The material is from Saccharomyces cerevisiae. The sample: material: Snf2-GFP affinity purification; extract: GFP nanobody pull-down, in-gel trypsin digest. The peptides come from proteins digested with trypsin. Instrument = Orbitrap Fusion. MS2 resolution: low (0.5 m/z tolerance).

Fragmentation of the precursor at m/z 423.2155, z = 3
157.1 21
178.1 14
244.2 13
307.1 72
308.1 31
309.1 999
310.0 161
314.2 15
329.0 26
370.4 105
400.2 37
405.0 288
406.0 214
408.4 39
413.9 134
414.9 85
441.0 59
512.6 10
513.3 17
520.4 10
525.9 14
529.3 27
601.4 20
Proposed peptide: [Carbamidomethyl]-C[Carbamidomethyl]GHTNQLRPK (prob. 0.20); or C[Carbamidomethyl]GH[Carbamidomethyl]TNQLRPK (prob. 0.20)
Same sequence; the site is what is uncertain.
Peak annotations, assuming the first: y3 (400.2)